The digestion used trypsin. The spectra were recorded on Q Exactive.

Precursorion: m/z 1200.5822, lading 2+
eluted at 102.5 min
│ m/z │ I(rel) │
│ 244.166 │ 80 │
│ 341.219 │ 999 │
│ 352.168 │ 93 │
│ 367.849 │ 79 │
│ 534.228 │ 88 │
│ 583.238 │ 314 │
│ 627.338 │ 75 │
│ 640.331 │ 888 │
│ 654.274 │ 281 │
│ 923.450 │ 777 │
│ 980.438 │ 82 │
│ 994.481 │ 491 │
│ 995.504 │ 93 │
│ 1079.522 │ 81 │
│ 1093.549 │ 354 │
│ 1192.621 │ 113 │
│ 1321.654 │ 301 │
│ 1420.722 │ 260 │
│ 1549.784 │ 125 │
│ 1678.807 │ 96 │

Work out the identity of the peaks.
y2 (244.166) | y3 (341.219) | b3 (352.168) | b5-H2O (534.228) | internal PADPSD (583.238) | y6 (640.331) | y9 (923.450) | b9 (980.438) | y10 (994.481) | b10 (1079.522) | y11 (1093.549) | y12 (1192.621) | y13 (1321.654) | y14 (1420.722) | y15 (1549.784)

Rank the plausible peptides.
GFFAEEGLEVEVVAPADPSDPPK
Estimated probability: 0.99

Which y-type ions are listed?
y2, y3, y6, y9, y10, y11, y12, y13, y14 and y15.

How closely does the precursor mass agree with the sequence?
Error in ppm: -1.4 (calculated m/z 1200.5839).

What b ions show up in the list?
b3, b9 and b10.

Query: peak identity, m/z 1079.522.
The m/z 1079.522 peak is b10, meaning the first 10 residues (GFFAEEGLEV), charge 1+.